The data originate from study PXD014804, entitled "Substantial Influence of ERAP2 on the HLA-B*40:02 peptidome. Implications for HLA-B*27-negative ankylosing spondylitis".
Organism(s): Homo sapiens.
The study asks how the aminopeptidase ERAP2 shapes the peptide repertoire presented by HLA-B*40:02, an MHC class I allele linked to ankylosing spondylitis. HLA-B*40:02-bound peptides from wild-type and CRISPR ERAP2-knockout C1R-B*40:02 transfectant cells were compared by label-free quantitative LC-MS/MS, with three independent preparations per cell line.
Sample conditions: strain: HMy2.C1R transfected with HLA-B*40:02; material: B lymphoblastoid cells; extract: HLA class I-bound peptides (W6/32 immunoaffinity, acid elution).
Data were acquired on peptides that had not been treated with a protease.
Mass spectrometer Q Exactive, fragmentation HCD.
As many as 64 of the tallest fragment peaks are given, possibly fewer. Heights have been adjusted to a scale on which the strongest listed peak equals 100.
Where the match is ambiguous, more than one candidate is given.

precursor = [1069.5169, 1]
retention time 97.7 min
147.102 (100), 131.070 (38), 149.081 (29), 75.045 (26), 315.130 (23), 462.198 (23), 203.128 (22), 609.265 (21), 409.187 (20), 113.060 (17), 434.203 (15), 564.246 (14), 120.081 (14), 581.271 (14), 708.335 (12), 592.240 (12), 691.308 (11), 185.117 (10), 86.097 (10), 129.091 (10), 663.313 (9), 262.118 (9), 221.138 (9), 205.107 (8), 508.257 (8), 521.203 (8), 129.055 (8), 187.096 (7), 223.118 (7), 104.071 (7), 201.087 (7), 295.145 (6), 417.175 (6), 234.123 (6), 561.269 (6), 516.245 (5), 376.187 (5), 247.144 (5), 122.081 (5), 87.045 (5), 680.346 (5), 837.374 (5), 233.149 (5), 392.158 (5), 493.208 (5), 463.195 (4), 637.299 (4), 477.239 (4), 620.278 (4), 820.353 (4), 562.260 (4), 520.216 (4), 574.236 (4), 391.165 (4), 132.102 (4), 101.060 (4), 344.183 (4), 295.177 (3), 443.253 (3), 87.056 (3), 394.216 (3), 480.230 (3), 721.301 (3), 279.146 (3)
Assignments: Imm-L/I 86.097; Imm-N 87.056; Imm-F 120.081; y1 132.102; b2 201.087; y2 233.149; b3 315.130; y3-H2O 344.183; internal-FVE 376.187; internal-FFV 394.216; internal-NFF 409.187; a4 434.203; y4-H2O 443.253; b4 462.198; internal-NFFV 508.257; a5 581.271; b5-NH3 592.240; b5 609.265; b6-NH3 691.308; b6 708.335; b7-NH3 820.353; b7 837.374
ID: AENFFVETL (near certain, 99%)
Molecular formula: C50H72N10O16 | Calculated monoisotopic mass: 1068.5128 Da | Mass error: -2.9 ppm | Explained intensity: 33% | Bonds covered: 7 of 8 | Taxon: Homo sapiens | Order taken from the database: A1-E2